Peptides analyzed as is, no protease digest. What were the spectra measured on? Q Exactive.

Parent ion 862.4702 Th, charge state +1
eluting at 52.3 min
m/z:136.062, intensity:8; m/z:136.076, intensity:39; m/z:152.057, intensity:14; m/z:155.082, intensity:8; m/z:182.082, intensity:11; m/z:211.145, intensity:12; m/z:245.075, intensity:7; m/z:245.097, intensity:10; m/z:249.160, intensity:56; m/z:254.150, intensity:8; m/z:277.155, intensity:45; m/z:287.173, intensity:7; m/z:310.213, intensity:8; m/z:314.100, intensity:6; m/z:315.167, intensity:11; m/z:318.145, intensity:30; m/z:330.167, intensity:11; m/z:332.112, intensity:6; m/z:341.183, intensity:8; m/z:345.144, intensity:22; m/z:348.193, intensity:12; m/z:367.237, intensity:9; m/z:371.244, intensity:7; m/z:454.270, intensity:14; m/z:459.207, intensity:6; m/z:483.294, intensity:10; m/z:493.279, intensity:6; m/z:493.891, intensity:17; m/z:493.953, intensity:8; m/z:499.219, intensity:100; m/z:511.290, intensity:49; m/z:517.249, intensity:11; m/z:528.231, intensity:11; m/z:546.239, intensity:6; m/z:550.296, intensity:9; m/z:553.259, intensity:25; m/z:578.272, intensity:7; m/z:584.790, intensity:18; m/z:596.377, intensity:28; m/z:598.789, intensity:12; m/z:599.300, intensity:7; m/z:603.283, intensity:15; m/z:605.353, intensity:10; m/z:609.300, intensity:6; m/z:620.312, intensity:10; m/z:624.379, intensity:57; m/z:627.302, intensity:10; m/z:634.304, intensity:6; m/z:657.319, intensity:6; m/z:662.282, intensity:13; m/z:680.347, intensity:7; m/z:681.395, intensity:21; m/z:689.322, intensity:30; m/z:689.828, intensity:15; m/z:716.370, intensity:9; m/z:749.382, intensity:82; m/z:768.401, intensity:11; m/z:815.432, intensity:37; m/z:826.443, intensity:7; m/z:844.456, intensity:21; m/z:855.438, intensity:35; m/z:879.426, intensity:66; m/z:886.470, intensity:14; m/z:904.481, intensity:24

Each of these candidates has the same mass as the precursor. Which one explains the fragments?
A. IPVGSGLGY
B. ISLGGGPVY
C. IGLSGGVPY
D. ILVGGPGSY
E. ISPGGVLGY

A, namely IPVGSGLGY. b and y ions that find a matching peak: 10 for A, 3 for B, 3 for C, 3 for D and 5 for E.

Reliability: 0.99
Fragment ions: 749.382 [y8], 624.379 [b7], 511.290 [b6], 136.076 [immonium Y], 596.377 [a7], 553.259 [y6], 681.395 [b8], 844.456 [parent-H2O], 454.270 [b5], 211.145 [b2], 182.082 [y1], 315.167 [int. GSGL], 483.294 [a6], 367.237 [b4], 254.150 [int. PVG], 310.213 [b3], 341.183 [int. PVGS], 493.279 [b6-H2O]